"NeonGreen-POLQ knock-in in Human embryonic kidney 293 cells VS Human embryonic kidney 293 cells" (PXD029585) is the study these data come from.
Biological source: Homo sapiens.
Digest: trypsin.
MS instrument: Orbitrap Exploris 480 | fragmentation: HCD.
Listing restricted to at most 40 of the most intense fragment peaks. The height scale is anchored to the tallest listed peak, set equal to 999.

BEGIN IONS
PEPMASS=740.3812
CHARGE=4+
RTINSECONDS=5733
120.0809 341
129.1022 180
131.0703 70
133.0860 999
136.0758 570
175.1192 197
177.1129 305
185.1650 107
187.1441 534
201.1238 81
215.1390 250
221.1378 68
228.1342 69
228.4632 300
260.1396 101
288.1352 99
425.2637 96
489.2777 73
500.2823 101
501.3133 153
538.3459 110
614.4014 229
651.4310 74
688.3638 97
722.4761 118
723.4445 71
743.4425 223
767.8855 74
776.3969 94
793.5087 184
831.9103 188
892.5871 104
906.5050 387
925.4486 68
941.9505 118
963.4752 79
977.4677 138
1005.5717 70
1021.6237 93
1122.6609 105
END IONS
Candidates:
- TWSEKDLRELFEQYGAVYEINVLR - good, 90%
Protein: CUGBP Elav-like family member 1 (CELF1, Q92879) | Location: 26-49
Assignments: {"immonium F": 120.0809, "immonium Y": 136.0758, "y1": 175.1192, "int. IN": 228.1342, "a2": 260.1396, "b2": 288.1352, "y4": 501.3133, "y5": 614.4014, "y6": 743.4425, "b12^2+": 767.8855, "y19^3+": 776.3969, "b13^2+": 831.9103, "y7": 906.5050, "b15^2+": 941.9505, "y16-NH3^2+": 963.4752, "b16^2+": 977.4677, "y8": 1005.5717}